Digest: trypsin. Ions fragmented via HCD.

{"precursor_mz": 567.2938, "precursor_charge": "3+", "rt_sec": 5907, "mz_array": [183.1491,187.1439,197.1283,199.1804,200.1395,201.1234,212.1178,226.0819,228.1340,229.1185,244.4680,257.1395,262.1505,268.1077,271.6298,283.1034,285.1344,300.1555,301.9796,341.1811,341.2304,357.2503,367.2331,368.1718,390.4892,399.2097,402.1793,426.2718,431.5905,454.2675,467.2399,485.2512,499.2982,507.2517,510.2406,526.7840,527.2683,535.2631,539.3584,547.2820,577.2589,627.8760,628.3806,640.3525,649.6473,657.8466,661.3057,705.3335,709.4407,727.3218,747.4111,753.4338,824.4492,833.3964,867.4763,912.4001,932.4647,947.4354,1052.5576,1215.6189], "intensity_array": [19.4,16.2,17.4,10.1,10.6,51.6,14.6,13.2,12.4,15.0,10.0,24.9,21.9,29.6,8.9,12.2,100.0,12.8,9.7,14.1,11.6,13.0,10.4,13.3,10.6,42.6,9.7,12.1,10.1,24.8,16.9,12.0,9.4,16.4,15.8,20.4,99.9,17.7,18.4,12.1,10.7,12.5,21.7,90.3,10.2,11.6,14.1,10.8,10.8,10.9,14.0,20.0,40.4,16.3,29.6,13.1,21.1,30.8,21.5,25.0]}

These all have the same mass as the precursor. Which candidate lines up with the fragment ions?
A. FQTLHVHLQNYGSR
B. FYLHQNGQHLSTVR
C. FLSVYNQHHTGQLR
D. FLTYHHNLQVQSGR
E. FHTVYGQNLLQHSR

E, that is, FHTVYGQNLLQHSR. How many b and y ions does each candidate match? 1 for A, 0 for B, 0 for C, 0 for D and 15 for E.

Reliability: 99%
Ion assignments:
285.1344  b2
527.2683  y4
640.3525  y5
201.1234  internal TV
399.2097  y3
947.4354  b8
867.4763  y7
1215.6189  y10
257.1395  a2
262.1505  y2
1052.5576  y9
526.7840  y9++
753.4338  y6
467.2399  b4-H2O
833.3964  b7
510.2406  y4-NH3
368.1718  b3-H2O
228.1340  internal NL
485.2512  b4
657.8466  y11++
705.3335  b6
200.1395  internal NL-CO